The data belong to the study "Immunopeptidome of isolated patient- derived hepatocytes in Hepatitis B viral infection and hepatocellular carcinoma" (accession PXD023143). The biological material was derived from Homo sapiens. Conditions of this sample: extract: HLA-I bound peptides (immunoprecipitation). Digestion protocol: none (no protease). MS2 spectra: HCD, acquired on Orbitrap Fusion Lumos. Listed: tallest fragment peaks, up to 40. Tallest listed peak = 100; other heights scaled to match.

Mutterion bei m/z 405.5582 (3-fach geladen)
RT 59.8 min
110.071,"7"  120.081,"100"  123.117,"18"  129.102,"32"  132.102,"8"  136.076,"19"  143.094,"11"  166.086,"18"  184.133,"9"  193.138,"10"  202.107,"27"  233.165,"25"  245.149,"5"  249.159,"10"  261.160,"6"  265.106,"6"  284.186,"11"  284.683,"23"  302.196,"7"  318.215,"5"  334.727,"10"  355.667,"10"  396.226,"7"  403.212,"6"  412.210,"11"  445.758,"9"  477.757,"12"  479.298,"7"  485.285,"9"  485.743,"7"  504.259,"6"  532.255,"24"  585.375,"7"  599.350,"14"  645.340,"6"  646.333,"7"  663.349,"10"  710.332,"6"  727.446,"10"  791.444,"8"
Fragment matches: 120.081 = imm(F) | 132.102 = y1 | 136.076 = imm(Y) | 233.165 = a2 | 261.160 = b2 | 396.226 = y6++ | 445.758 = y7-CH4SO++ | 477.757 = y7++ | 485.743 = b7++ | 532.255 = M[Oxidation]RDI internal | 599.350 = y5-CH4SO | 645.340 = y5-H2O | 663.349 = y5 | 727.446 = y6-CH4SO | 791.444 = y6
Candidate: FLYKM[Oxidation]RDIL
Estimated confidence: 0.99
Modified residues: oxidation on M5
Calculated monoisotopic mass: 1213.6529 Da
Precursor mass error: -0.1 ppm
Matched intensity: 49%
Bonds covered: 5 of 8
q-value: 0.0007
Precursor neutral mass: 1213.653 Da
Order not fixed by the main ion series: F1-L2, M5-D7